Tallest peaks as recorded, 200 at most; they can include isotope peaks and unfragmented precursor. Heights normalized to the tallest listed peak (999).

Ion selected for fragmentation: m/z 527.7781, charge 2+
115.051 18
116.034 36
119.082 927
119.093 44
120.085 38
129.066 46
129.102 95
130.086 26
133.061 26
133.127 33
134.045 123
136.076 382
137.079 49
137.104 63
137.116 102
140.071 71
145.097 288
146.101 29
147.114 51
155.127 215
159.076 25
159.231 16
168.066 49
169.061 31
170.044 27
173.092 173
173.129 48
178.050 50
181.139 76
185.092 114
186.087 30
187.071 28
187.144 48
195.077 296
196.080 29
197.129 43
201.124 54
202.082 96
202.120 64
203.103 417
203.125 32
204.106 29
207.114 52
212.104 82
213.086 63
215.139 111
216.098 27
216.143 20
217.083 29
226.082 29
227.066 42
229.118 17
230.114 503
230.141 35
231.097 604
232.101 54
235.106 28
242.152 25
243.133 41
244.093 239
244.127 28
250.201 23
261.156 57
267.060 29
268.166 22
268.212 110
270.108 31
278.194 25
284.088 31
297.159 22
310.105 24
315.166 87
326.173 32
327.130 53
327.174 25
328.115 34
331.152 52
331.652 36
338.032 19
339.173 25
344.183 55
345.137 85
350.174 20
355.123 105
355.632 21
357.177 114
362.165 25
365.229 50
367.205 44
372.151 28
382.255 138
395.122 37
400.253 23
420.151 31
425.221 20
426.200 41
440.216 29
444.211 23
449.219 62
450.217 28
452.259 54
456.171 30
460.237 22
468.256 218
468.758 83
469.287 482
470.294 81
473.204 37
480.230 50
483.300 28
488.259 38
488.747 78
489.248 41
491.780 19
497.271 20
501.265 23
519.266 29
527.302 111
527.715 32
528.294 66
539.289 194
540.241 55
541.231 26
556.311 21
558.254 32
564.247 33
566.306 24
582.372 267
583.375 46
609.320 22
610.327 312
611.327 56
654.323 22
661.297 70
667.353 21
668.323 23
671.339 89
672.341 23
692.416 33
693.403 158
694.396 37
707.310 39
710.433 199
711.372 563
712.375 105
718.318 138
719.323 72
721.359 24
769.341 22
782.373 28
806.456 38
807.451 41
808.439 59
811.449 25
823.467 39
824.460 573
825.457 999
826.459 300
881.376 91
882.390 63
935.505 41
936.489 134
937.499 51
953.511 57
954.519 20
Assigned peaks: 181.139 is y1, 367.205 is y3, 468.256 is y4, 539.289 is y5, 610.327 is y6, 711.372 is y7, 824.460 is y8, 953.511 is y9, 231.097 is b2, 344.183 is b3, 350.174 is y3-NH3, 806.456 is y8-H2O, 213.086 is b2-H2O, 326.173 is b3-H2O, 203.103 is a2, 519.266 is precursor-NH3 2+, 212.104 is internal ATG-H2O, 230.114 is internal ATG, 204.106 is a2 iso1, 232.101 is b2 iso1, 611.327 is y6 iso1, 712.375 is y7 iso1, 954.519 is y9 iso1
Proposed peptide: TELTAATGER[Label:13C(6)] (0.99)
Modified residues: a heavy SILAC label on R10
Calculated mass: 1053.5398 Da
Matched intensity: 28%
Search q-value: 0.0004
Source protein: Disco-interacting protein 2 homolog B (DIP2B, Q9P265)

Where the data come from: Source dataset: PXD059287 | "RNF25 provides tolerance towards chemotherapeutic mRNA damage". Species: Homo sapiens. The study asks how cells tolerate RNA damage caused by the chemotherapeutic nucleoside analogue azacytidine, and identifies RNF25 as a resistance factor and GCN1/GCN2 as mediators of the integrated stress response. Triple-SILAC-labelled HAP1 cells of different genotypes (control AAVS, RNF25, GCN1 or GCN2 knockout) were treated with cytidine or azacytidine for 4 hours. Labels were pooled, and ubiquitylome (diGly) and phosphoproteome enrichments were analysed. Sample details: strain: HAP1; material: cells; dose: 5 µM; time: 4 hours; extract: diGly (ubiquitin remnant) peptide enrichment. Protease used: trypsin. Tandem mass spectra were obtained on Q Exactive Plus by means of HCD fragmentation.